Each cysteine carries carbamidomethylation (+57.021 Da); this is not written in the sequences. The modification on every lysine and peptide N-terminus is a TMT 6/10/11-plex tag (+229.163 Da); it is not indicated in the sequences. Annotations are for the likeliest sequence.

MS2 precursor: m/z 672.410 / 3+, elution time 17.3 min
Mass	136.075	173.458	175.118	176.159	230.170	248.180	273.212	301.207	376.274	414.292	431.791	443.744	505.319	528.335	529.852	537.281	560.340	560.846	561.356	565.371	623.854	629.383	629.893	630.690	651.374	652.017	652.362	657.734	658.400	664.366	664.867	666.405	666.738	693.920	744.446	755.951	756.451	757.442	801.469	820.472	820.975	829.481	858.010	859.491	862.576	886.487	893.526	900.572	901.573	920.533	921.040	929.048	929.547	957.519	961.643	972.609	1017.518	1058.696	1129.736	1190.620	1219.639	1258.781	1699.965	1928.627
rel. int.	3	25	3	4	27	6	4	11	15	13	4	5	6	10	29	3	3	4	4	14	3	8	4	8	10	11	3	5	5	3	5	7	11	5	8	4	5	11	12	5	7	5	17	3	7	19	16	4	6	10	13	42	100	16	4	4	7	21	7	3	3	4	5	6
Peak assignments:
- 376.274: y1+ +K
- 505.319: y2+ +E
- 862.576: y3+ +K
- 431.791: y3++
- 961.643: y4+ +V
- 1058.696: y5+ +P
- 529.852: y5++
- 1129.736: y6+ +A
- 565.371: y6++
- 1258.781: y7+ +E
- 629.893: y7++
- 693.920: y8++ +Q
- 744.446: y9++ +T
- 801.469: y10++ +N
- 858.010: y11++ +I
- 301.207: b1+ +A
- 414.292: b2+ +I
- 528.335: b3+ +N
- 629.383: b4+ +T
- 757.442: b5+ +Q
- 886.487: b6+ +E
- 957.519: b7+ +A
- 755.951: b10++ +PVK
- 820.472: b11++ +E
- 273.212: a1+
- 666.405: parent-H2O+++
- 666.738: parent-NH3+++
- 230.170: cleaved tag
- 756.451: b10++ isotope
- 820.975: b11++ isotope
Candidate sequences:
1. AINTQEAPVKEK | firm, 99%
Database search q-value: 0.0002 | Protein: Huntingtin-interacting protein 1-related protein (HIP1R, O75146) | Residues: 38-49 | Neutral mass: 2014.208 Da

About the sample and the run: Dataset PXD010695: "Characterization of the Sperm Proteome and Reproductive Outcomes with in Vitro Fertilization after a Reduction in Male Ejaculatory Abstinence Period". The sample originates from Homo sapiens. The digest was prepared with trypsin. Spectra from Orbitrap Fusion, fragmentation method HCD.